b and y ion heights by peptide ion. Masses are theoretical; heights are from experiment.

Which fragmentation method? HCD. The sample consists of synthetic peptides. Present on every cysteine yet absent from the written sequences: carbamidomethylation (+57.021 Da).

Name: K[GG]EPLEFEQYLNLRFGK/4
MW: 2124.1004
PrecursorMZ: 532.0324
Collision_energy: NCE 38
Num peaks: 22
147.113 36 y1
204.134 13 y2
351.203 19 y3
367.719 11 y6(2+)
372.188 49 b2
423.231 6 y10(3+)
424.261 15 y7(2+)
469.241 15 b3
505.793 17 y8(2+)
507.304 22 y4
569.822 8 y9(2+)
582.325 39 b4
620.388 32 y5
634.343 14 y10(2+)
707.878 7 y11(2+)
711.367 45 b5
734.431 100 y6
772.399 7 y12(2+)
847.515 70 y7
858.436 16 b6
1010.578 53 y8
1138.637 10 y9

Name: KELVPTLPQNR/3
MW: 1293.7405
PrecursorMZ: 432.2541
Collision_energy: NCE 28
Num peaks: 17
175.119 3 y1
257.640 49 y4(2+)
258.145 12 b2
284.179 1 b5(2+)
289.162 3 y2
314.182 2 y5(2+)
334.703 1 b6(2+)
371.229 2 b3
413.233 2 y7(2+)
417.220 9 y3
470.297 18 b4
514.273 100 y4
567.350 1 b5
627.357 4 y5
668.398 23 b6
728.405 2 y6
781.482 6 b7

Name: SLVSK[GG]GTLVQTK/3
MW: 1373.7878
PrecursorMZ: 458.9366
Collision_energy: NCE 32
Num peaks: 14
147.113 15 y1
201.123 69 b2
248.160 31 y2
300.192 5 b3
376.219 27 y3
475.287 45 y4
494.793 16 y8(2+)
538.309 26 y9(2+)
587.843 11 y10(2+)
588.372 27 y5
689.419 17 y6
746.441 100 y7
988.579 9 y8
1075.611 7 y9

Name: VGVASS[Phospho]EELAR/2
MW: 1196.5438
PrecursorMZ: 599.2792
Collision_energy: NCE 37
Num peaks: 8
157.097 100 b2
175.119 82 y1
246.156 35 y2
256.166 72 b3
359.240 44 y3
488.283 57 y4
617.325 44 y5
942.393 34 y8

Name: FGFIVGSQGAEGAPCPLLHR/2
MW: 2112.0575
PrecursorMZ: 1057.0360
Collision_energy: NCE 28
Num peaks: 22
175.119 30 y1
312.178 28 y2
352.166 50 b3
425.262 10 y3
465.250 28 b4
564.318 16 b5
635.399 26 y5
775.381 39 y15(2+)
824.915 46 y16(2+)
881.457 19 y17(2+)
892.482 100 y7
954.991 6 y18(2+)
963.519 9 y8
1020.541 51 y9
1149.583 23 y10
1220.620 17 y11
1221.590 19 b13
1277.642 45 y12
1405.700 7 y13
1492.733 9 y14
1549.754 37 y15
1648.822 6 y16

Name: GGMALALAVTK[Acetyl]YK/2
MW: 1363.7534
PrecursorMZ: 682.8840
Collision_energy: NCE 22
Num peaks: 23
147.113 11 y1
246.091 12 b3
310.176 15 y2
317.128 30 b4
430.212 39 b5
480.282 33 y3
501.249 58 b6
524.824 2 y9(2+)
560.342 3 y10(2+)
581.329 51 y4
614.333 48 b7
625.862 3 y11(2+)
680.398 62 y5
685.370 38 b8
751.435 97 y6
784.439 27 b9
864.519 88 y7
885.486 16 b10
935.556 100 y8
1048.640 33 y9
1055.592 5 b11
1119.677 8 y10
1218.655 9 b12

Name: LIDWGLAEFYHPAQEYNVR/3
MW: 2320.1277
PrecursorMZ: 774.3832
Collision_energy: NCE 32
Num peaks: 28
175.119 7 y1
227.175 23 b2
274.187 2 y2
342.202 26 b3
388.230 3 y3
488.746 5 y8(2+)
528.282 2 b4
551.294 8 y4
557.275 12 y9(2+)
585.303 5 b5
638.807 3 y10(2+)
680.336 4 y5
712.341 6 y11(2+)
776.863 8 y12(2+)
808.395 6 y6
812.381 19 y13(2+)
868.923 8 y14(2+)
879.432 7 y7
897.434 27 y15(2+)
976.485 100 y8
990.474 15 y16(2+)
1047.987 21 y17(2+)
1104.529 2 y18(2+)
1113.544 25 y9
1276.607 11 y10
1423.675 6 y11
1552.718 4 y12
1623.755 4 y13